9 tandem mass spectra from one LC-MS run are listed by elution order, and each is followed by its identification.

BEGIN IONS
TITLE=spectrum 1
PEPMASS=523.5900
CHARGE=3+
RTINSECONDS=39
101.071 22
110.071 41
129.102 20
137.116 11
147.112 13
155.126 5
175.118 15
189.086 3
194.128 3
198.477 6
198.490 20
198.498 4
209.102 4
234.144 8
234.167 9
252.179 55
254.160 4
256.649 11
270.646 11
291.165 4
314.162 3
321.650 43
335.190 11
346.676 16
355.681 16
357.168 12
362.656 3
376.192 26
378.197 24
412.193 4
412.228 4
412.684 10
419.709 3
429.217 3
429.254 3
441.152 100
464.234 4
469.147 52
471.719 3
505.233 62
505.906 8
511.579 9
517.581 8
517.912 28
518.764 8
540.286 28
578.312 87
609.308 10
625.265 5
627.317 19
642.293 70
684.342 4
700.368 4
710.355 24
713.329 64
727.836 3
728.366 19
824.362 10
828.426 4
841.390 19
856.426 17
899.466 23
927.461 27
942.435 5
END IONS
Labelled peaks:
m/z 175.118: y1+
m/z 376.192: y3+
m/z 505.233: y4+
m/z 642.293: y5+
m/z 321.650: y5++
m/z 713.329: y6+
m/z 357.168: y6++
m/z 841.390: y7+
m/z 942.435: y8+
m/z 471.719: y8++
m/z 254.160: b2+
m/z 412.228: b4+
m/z 540.286: b5+
m/z 270.646: b5++
m/z 627.317: b6+
m/z 314.162: b6++
m/z 728.366: b7+
m/z 856.426: b8+
m/z 927.461: b9+
m/z 464.234: b9++
m/z 625.265: y5-NH3+
m/z 824.362: y7-NH3+
m/z 412.193: y7-H2O++
m/z 412.684: y7-NH3++
m/z 727.836: y13-NH3++
m/z 609.308: b6-H2O+
m/z 710.355: b7-H2O+
m/z 355.681: b7-H2O++
m/z 419.709: b8-H2O++
m/z 700.368: a7+
m/z 828.426: a8+
m/z 899.466: a9+
m/z 517.581: precursor-H2O+++
m/z 517.912: precursor-NH3+++
m/z 189.086: int(ST)
m/z 209.102: int(AH)
m/z 101.071: imm Q
m/z 110.071: imm H
Candidate peptides:
1. PRASQSTQAHENSR | highly likely

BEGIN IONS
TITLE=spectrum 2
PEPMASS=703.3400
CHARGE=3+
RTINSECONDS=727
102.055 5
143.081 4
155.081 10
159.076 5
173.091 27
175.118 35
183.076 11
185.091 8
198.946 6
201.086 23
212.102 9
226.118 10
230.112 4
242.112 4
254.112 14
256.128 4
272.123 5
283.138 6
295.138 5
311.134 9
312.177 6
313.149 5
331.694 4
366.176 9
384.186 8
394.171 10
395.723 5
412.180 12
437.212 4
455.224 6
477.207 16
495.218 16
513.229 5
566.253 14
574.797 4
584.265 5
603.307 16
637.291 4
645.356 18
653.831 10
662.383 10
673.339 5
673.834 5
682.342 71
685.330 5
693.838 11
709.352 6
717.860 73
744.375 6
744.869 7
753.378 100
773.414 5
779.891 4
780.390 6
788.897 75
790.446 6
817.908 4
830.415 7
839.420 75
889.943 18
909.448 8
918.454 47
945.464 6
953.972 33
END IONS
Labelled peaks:
m/z 175.118: y1+
m/z 312.177: y2+
m/z 662.383: y5+
m/z 331.694: y5++
m/z 790.446: y6+
m/z 395.723: y6++
m/z 574.797: y10++
m/z 603.307: y11++
m/z 653.831: y12++
m/z 682.342: y13++
m/z 717.860: y14++
m/z 753.378: y15++
m/z 788.897: y16++
m/z 839.420: y17++
m/z 889.943: y18++
m/z 918.454: y19++
m/z 953.972: y20++
m/z 201.086: b2+
m/z 272.123: b3+
m/z 645.356: y5-NH3+
m/z 773.414: y6-NH3+
m/z 673.339: y13-H2O++
m/z 673.834: y13-NH3++
m/z 709.352: y14-NH3++
m/z 744.375: y15-H2O++
m/z 744.869: y15-NH3++
m/z 779.891: y16-H2O++
m/z 780.390: y16-NH3++
m/z 830.415: y17-H2O++
m/z 909.448: y19-H2O++
m/z 945.464: y20-NH3++
m/z 183.076: b2-H2O+
m/z 254.112: b3-H2O+
m/z 311.134: b4-H2O+
m/z 412.180: b5-H2O+
m/z 513.229: b6-H2O+
m/z 584.265: b7-H2O+
m/z 102.055: a1+
m/z 173.091: a2+
m/z 143.081: int(AA)
m/z 159.076: int(GT)
m/z 212.102: int(AGT-H2O)
m/z 226.118: int(QP)
m/z 230.112: int(AGT)
Candidate peptides:
1. EAAGTTAAAGTGGATEQPPRHR selected as M+1 | highly likely

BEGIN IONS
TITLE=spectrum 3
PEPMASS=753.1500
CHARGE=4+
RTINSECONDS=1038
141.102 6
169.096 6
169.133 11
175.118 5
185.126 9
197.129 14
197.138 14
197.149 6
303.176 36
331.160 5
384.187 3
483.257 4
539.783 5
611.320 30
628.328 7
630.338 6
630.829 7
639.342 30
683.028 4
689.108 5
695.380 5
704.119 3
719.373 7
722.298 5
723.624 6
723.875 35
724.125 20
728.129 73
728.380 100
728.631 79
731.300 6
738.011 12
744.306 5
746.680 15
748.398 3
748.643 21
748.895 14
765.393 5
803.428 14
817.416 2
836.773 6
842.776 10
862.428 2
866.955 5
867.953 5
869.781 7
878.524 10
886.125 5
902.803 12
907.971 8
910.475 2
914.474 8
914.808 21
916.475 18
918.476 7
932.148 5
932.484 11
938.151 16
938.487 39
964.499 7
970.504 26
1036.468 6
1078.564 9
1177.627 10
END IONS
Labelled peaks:
m/z 175.118: y1+
m/z 303.176: y2+
m/z 639.342: y10++
m/z 803.428: y13++
m/z 867.953: y14++
m/z 916.475: y15++
m/z 611.320: y15+++
m/z 683.028: y17+++
m/z 842.776: y21+++
m/z 914.474: y23+++
m/z 938.151: y24+++
m/z 970.504: y25+++
m/z 728.129: y25++++
m/z 197.129: b2+
m/z 483.257: b5+
m/z 1177.627: b11+
m/z 902.803: b24+++
m/z 938.487: y7-NH3+
m/z 630.338: y10-H2O++
m/z 630.829: y10-NH3++
m/z 907.971: y15-NH3++
m/z 169.133: a2+
m/z 748.398: precursor-H2O++++
m/z 748.643: precursor-NH3++++
m/z 384.187: int(PASQ)
m/z 695.380: int(PRPESK)
m/z 728.380: y25++++ isotope
m/z 728.631: y25++++ 2nd isotope
m/z 748.895: precursor-NH3++++ isotope
m/z 914.808: y23+++ isotope
Candidate peptides:
1. VPASQPRPESKPESQIPPQRPQRDQR selected as M+1 | highly likely

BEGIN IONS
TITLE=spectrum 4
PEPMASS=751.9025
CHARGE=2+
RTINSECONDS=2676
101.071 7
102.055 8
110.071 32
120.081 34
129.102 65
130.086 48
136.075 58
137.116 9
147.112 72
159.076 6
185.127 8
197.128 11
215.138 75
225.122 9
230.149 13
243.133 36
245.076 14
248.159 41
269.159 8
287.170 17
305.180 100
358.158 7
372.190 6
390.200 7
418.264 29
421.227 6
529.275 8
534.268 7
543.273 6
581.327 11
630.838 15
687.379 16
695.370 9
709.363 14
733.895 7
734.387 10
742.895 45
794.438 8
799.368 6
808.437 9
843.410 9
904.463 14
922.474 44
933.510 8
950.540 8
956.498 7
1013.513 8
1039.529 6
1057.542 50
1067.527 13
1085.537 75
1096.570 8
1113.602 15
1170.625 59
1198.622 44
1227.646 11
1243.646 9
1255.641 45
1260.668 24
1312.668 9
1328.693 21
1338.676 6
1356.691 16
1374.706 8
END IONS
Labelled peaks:
m/z 147.112: y1+
m/z 248.159: y2+
m/z 305.180: y3+
m/z 418.264: y4+
m/z 581.327: y5+
m/z 695.370: y6+
m/z 794.438: y7+
m/z 950.540: y8+
m/z 1113.602: y9+
m/z 1260.668: y10+
m/z 630.838: y10++
m/z 687.379: y11++
m/z 243.133: b2+
m/z 390.200: b3+
m/z 709.363: b5+
m/z 808.437: b6+
m/z 922.474: b7+
m/z 1085.537: b8+
m/z 543.273: b8++
m/z 1198.622: b9+
m/z 1255.641: b10+
m/z 1356.691: b11+
m/z 129.102: y1-H2O+
m/z 130.086: y1-NH3+
m/z 230.149: y2-H2O+
m/z 287.170: y3-H2O+
m/z 933.510: y8-NH3+
m/z 1096.570: y9-NH3+
m/z 1243.646: y10-NH3+
m/z 225.122: b2-H2O+
m/z 372.190: b3-H2O+
m/z 904.463: b7-H2O+
m/z 1067.527: b8-H2O+
m/z 534.268: b8-H2O++
m/z 1338.676: b11-H2O+
m/z 102.055: a1+
m/z 215.138: a2+
m/z 1057.542: a8+
m/z 1170.625: a9+
m/z 1227.646: a10+
m/z 1328.693: a11+
m/z 742.895: precursor-H2O++
m/z 159.076: int(GT)
m/z 120.081: imm F
m/z 136.075: imm Y
Candidate peptides:
1. ELFYRVNYIGTK | almost certain

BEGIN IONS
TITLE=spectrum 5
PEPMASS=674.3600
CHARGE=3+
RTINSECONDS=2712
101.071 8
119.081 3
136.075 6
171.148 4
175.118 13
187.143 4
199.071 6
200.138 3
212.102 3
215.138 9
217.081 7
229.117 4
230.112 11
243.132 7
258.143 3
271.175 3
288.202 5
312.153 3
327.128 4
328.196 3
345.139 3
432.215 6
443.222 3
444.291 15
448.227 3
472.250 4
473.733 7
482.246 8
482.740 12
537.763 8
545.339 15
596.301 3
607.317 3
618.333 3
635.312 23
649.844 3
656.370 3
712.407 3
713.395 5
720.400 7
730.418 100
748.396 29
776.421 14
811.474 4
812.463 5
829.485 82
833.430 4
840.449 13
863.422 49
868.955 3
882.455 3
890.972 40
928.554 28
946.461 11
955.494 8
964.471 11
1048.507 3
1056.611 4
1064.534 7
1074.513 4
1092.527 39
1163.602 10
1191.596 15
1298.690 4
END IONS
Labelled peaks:
m/z 175.118: y1+
m/z 288.202: y2+
m/z 444.291: y4+
m/z 545.339: y5+
m/z 730.418: y7+
m/z 829.485: y8+
m/z 928.554: y9+
m/z 1056.611: y10+
m/z 472.250: b4+
m/z 635.312: b5+
m/z 748.396: b6+
m/z 863.422: b7+
m/z 432.215: b7++
m/z 964.471: b8+
m/z 482.740: b8++
m/z 1092.527: b9+
m/z 1191.596: b10+
m/z 596.301: b10++
m/z 271.175: y2-NH3+
m/z 656.370: y6-NH3+
m/z 328.196: y6-H2O++
m/z 712.407: y7-H2O+
m/z 713.395: y7-NH3+
m/z 811.474: y8-H2O+
m/z 812.463: y8-NH3+
m/z 946.461: b8-H2O+
m/z 473.733: b8-H2O++
m/z 1074.513: b9-H2O+
m/z 537.763: b9-H2O++
m/z 607.317: a5+
m/z 720.400: a6+
m/z 1064.534: a9+
m/z 1163.602: a10+
m/z 199.071: int(DT-H2O)
m/z 212.102: int(TQ-H2O)
m/z 217.081: int(DT)
m/z 229.117: int(LD)
m/z 230.112: int(TQ)
m/z 258.143: int(TGV)
m/z 327.128: int(DTQ-H2O)
m/z 345.139: int(DTQ)
m/z 101.071: imm Q
m/z 136.075: imm Y
Candidate peptides:
1. VRDTYLDTQVVGQTGVIR selected as M+1 | highly likely

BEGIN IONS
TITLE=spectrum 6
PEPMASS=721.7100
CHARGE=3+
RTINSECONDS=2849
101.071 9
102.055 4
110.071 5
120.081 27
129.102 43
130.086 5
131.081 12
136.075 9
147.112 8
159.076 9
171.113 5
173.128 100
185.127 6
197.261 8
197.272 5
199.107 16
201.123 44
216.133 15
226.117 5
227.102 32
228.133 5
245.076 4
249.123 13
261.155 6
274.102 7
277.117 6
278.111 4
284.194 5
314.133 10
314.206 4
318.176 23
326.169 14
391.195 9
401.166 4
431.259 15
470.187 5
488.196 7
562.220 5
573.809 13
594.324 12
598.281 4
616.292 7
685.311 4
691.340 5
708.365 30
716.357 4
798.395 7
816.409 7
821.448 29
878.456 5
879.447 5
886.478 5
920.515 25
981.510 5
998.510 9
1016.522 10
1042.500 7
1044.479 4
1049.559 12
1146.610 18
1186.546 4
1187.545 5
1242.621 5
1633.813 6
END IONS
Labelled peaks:
m/z 147.112: y1+
m/z 261.155: y2+
m/z 131.081: y2++
m/z 318.176: y3+
m/z 431.259: y4+
m/z 216.133: y4++
m/z 594.324: y5+
m/z 708.365: y6+
m/z 821.448: y7+
m/z 920.515: y8+
m/z 1049.559: y9+
m/z 1146.610: y10+
m/z 573.809: y10++
m/z 1633.813: y15+
m/z 981.510: y18++
m/z 201.123: b2+
m/z 314.206: b3+
m/z 1016.522: b10+
m/z 1242.621: b12+
m/z 129.102: y1-H2O+
m/z 130.086: y1-NH3+
m/z 691.340: y6-NH3+
m/z 998.510: b10-H2O+
m/z 173.128: a2+
m/z 171.113: int(LG)
m/z 199.107: int(PT)
m/z 227.102: int(PE)
m/z 228.133: int(IN)
m/z 278.111: int(NY)
m/z 314.133: int(PTD)
m/z 326.169: int(PEV)
m/z 391.195: int(INY)
m/z 401.166: int(PTDS)
m/z 488.196: int(PTDSS)
m/z 716.357: int(PEVINY)
m/z 102.055: imm E
m/z 136.075: imm Y
Candidate peptides:
1. TVLSKPTDSSPEVINYLGNK selected as M+1 | highly likely

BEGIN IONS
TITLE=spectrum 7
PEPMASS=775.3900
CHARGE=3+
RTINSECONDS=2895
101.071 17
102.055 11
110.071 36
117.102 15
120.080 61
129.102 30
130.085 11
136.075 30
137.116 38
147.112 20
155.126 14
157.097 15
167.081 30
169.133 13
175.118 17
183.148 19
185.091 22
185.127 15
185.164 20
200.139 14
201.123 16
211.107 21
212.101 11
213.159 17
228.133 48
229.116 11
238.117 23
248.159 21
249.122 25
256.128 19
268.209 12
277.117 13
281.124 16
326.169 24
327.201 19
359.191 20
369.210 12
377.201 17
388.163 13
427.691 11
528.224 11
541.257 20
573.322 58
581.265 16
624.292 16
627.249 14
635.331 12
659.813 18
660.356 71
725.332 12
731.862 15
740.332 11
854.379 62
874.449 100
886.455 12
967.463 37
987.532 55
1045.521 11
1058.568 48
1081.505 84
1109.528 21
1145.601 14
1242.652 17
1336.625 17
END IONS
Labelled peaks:
m/z 147.112: y1+
m/z 248.159: y2+
m/z 377.201: y3+
m/z 573.322: y5+
m/z 660.356: y6+
m/z 874.449: y8+
m/z 987.532: y9+
m/z 1058.568: y10+
m/z 1145.601: y11+
m/z 1242.652: y12+
m/z 228.133: b2+
m/z 388.163: b3+
m/z 725.332: b6+
m/z 854.379: b7+
m/z 427.691: b7++
m/z 967.463: b8+
m/z 1081.505: b9+
m/z 541.257: b9++
m/z 1336.625: b12+
m/z 129.102: y1-H2O+
m/z 130.085: y1-NH3+
m/z 359.191: y3-H2O+
m/z 211.107: b2-NH3+
m/z 581.265: b10-NH3++
m/z 624.292: b11-H2O++
m/z 659.813: b12-H2O++
m/z 200.139: a2+
m/z 157.097: int(PS-CO)
m/z 167.081: int(PS-H2O)
m/z 185.091: int(PS)
m/z 185.127: int(AI)
m/z 185.164: int(IV-CO)
m/z 201.123: int(IS)
m/z 212.101: int(NP)
m/z 213.159: int(IV)
m/z 229.116: int(VE)
m/z 238.117: int(PSA-H2O)
m/z 256.128: int(PSA)
m/z 326.169: int(PVE)
m/z 369.210: int(PSAI)
m/z 101.071: imm Q
m/z 102.055: imm E
m/z 110.071: imm H
Candidate peptides:
1. VQC[+57.0215]ISHEINPSAIVDSPVETK selected as M+1 | highly likely

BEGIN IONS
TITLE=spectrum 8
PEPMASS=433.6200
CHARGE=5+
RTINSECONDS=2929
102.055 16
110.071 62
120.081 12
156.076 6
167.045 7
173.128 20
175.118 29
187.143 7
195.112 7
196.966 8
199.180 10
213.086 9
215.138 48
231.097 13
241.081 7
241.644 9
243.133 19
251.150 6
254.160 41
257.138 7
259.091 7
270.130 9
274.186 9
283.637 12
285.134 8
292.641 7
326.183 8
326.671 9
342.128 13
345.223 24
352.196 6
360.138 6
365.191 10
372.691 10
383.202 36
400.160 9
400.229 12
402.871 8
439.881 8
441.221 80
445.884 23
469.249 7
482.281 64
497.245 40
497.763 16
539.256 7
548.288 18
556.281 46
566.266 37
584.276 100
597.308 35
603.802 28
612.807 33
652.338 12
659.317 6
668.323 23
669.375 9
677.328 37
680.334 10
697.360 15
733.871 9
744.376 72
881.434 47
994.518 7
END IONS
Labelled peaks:
m/z 175.118: y1+
m/z 274.186: y2+
m/z 345.223: y3+
m/z 482.281: y4+
m/z 241.644: y4++
m/z 597.308: y5+
m/z 744.376: y6+
m/z 372.691: y6++
m/z 881.434: y7+
m/z 441.221: y7++
m/z 994.518: y8+
m/z 497.763: y8++
m/z 548.288: y9++
m/z 612.807: y10++
m/z 677.328: y11++
m/z 733.871: y12++
m/z 254.160: b2+
m/z 383.202: b3+
m/z 497.245: b4+
m/z 584.276: b5+
m/z 292.641: b5++
m/z 697.360: b6+
m/z 603.802: y10-H2O++
m/z 668.323: y11-H2O++
m/z 365.191: b3-H2O+
m/z 566.266: b5-H2O+
m/z 283.637: b5-H2O++
m/z 680.334: b6-NH3+
m/z 469.249: a4+
m/z 556.281: a5+
m/z 187.143: int(TL-CO)
m/z 213.086: int(ET-H2O)
m/z 215.138: int(TL)
m/z 231.097: int(ET)
m/z 241.081: int(EE-H2O)
m/z 243.133: int(LE)
m/z 251.150: int(LH)
m/z 257.138: int(HF-CO)
m/z 259.091: int(EE)
m/z 285.134: int(HF)
m/z 342.128: int(EET-H2O)
m/z 352.196: int(TLH)
m/z 360.138: int(EET)
m/z 400.160: int(HFD)
m/z 102.055: imm E
m/z 110.071: imm H
m/z 120.081: imm F
Candidate peptides:
1. RPENSLLEETLHFDHAVR selected as M+1 | highly likely

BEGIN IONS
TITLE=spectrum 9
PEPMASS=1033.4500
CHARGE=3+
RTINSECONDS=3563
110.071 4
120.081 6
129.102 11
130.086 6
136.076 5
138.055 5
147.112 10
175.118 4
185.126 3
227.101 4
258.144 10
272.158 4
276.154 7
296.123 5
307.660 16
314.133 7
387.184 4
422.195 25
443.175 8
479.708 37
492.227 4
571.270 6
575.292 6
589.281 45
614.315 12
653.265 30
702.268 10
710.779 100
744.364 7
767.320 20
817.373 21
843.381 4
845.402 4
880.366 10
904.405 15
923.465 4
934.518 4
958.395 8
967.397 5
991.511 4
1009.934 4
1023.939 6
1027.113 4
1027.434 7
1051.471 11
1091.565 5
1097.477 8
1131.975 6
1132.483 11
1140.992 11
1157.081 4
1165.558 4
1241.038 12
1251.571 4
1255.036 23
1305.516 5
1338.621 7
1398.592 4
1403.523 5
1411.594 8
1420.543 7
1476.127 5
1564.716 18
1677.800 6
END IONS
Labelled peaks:
m/z 147.112: y1+
m/z 276.154: y2+
m/z 492.227: y4+
m/z 589.281: y5+
m/z 817.373: y7+
m/z 904.405: y8+
m/z 1051.471: y9+
m/z 1338.621: y12+
m/z 1564.716: y14+
m/z 1677.800: y15+
m/z 614.315: b4+
m/z 307.660: b4++
m/z 843.381: b6+
m/z 422.195: b6++
m/z 479.708: b7++
m/z 1305.516: b10+
m/z 653.265: b10++
m/z 1420.543: b11+
m/z 710.779: b11++
m/z 767.320: b12++
m/z 880.366: b14++
m/z 967.397: b16++
m/z 1023.939: b17++
m/z 1097.477: b18++
m/z 1140.992: b19++
m/z 1255.036: b21++
m/z 1411.594: b24++
m/z 1476.127: b25++
m/z 129.102: y1-H2O+
m/z 130.086: y1-NH3+
m/z 258.144: y2-H2O+
m/z 387.184: y3-H2O+
m/z 571.270: y5-H2O+
m/z 1403.523: b11-NH3+
m/z 702.268: b11-NH3++
m/z 1131.975: b19-H2O++
m/z 1132.483: b19-NH3++
m/z 1027.113: precursor-H2O+++
m/z 1027.434: precursor-NH3+++
m/z 227.101: int(PE)
m/z 296.123: int(PES-H2O)
m/z 314.133: int(PES)
m/z 443.175: int(PSEE)
m/z 120.081: imm F
Candidate peptides:
1. RRWDNDDMTDDIPESSLFSPMPSEEK selected as M+1 | highly likely

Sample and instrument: Sample from Homo sapiens. Experimental condition: strain: HEK293; material: cells; extract: total proteome; method: SILAC labelling; fraction: 11. Proteins were cut into peptides with trypsin. The fragmentation method was HCD.